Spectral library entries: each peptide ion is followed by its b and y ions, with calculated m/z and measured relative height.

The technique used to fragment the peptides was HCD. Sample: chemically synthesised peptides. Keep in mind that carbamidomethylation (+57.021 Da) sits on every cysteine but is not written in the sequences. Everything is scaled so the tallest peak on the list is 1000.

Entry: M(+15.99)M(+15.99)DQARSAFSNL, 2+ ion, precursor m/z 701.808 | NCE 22
132.102 17 "y1"
246.145 358 "y2"
295.078 150 "b2"
333.177 455 "y3"
410.105 72 "b3"
462.189 95 "b8++"
480.245 244 "y4"
535.723 312 "b9++"
538.164 92 "b4"
551.282 42 "y5"
579.239 352 "b10++"
609.201 95 "b5"
636.261 1000 "b11++"
638.314 94 "y6"
765.302 129 "b6"
794.416 127 "y7"
852.334 70 "b7"
865.453 110 "y8"
923.371 332 "b8"
993.511 77 "y9"
1070.439 538 "b9"
1108.538 164 "y10"
1157.471 275 "b10"
1255.574 17 "y11"
1271.514 22 "b11"

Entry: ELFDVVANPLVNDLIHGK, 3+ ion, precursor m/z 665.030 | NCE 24
147.113 6 "y1"
204.134 69 "y2"
243.134 339 "b2"
284.184 3 "y5++"
341.193 109 "y3"
390.202 32 "b3"
398.719 7 "y7++"
448.253 18 "y8++"
454.277 33 "y4"
504.795 4 "y9++"
505.229 63 "b4"
553.322 417 "y10++"
567.361 27 "y5"
604.298 63 "b5"
610.343 275 "y11++"
645.862 606 "y12++"
682.388 37 "y6"
695.396 1000 "y13++"
703.366 32 "b6"
744.930 426 "y14++"
774.403 15 "b7"
796.431 207 "y7"
802.444 498 "y15++"
875.978 591 "y16++"
888.446 42 "b8"
895.500 167 "y8"
932.520 10 "y17++"
985.499 5 "b9"
1008.584 29 "y9"
1098.583 7 "b10"
1105.636 310 "y10"
1219.679 64 "y11"
1290.716 53 "y12"
1389.785 7 "y13"

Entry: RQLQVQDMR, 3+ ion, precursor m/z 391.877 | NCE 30
175.119 303 "y1"
263.658 51 "b4++"
285.167 420 "b2"
306.159 1000 "y2"
398.251 559 "b3"
421.186 293 "y3"
526.310 678 "b4"
549.245 427 "y4"
625.378 98 "b5"
648.313 273 "y5"

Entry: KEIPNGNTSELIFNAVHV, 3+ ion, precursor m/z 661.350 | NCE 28
118.086 252 "y1"
255.145 350 "y2"
343.685 85 "y6++"
354.214 90 "y3"
371.229 352 "b3"
400.227 96 "y7++"
425.251 70 "y4"
427.722 42 "b8++"
535.759 213 "b10++"
539.294 240 "y5"
592.301 239 "b11++"
639.346 70 "b6"
648.843 88 "b12++"
686.362 1000 "y6"
753.389 61 "b7"
779.399 95 "b14++"
799.446 460 "y7"
806.410 108 "y15++"
854.437 64 "b8"
912.530 178 "y8"
927.473 143 "y17++"
932.981 57 "b17++"
941.469 80 "b9"
1041.573 71 "y9"
1070.511 313 "b10"
1183.595 216 "b11"